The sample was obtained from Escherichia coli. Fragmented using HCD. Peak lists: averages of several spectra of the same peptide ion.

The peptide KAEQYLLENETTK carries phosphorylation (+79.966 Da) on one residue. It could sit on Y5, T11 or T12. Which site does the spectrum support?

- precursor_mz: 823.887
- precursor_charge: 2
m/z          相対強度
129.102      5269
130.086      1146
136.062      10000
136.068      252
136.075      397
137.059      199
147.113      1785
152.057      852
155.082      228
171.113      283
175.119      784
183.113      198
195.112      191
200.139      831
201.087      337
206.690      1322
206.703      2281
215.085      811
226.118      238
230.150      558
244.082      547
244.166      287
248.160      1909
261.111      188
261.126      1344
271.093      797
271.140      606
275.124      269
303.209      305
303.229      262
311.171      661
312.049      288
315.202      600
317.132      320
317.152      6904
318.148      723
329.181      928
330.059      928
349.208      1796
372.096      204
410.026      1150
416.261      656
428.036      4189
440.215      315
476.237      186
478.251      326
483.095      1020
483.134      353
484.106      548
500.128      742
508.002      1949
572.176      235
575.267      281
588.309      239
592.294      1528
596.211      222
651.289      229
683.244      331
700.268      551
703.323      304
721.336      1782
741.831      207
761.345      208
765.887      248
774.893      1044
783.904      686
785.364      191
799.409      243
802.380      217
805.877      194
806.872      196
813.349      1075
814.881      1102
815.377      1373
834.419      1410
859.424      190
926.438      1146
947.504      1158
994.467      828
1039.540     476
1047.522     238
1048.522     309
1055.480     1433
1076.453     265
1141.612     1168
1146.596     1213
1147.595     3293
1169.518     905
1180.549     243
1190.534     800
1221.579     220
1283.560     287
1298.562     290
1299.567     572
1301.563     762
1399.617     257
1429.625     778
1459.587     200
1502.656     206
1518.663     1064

Take y3 at 349.208, y5 at 592.294 and y6 at 721.336: this evidence fits Y5 and not T11. Ion evidence (y2 at 248.160, y3 at 349.208 and y6 at 721.336) fits Y5, not T12. The modification is placed on Y5, which gives KAEQY[Phospho]LLENETTK.

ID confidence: confident, 99%
Identified fragments: {"129.102": "y1-H2O", "248.160": "y2", "349.208": "y3", "147.113": "y1", "721.336": "y6", "592.294": "y5", "1055.480": "b8", "834.419": "y7", "815.377": "prec-NH3 2+", "947.504": "y8", "130.086": "y1-NH3", "926.438": "b7", "814.881": "prec-H2O 2+", "813.349": "b6", "1518.663": "y12", "774.893": "prec-H3PO4 2+", "329.181": "b3", "1169.518": "b9", "200.139": "b2", "1190.534": "y9", "1429.625": "y11-H2O", "1301.563": "y10-NH3", "311.171": "b3-H2O", "230.150": "y2-H2O", "700.268": "b5", "136.075": "imm(Y)", "683.244": "b5-NH3", "478.251": "y4", "440.215": "b4-NH3", "703.323": "y6-H2O", "1298.562": "b10", "575.267": "y5-NH3", "1399.617": "b11", "572.176": "int AEQY[Phospho]", "651.289": "y10-NH3 2+", "741.831": "b12-H2O 2+", "183.113": "b2-NH3", "785.364": "a6"}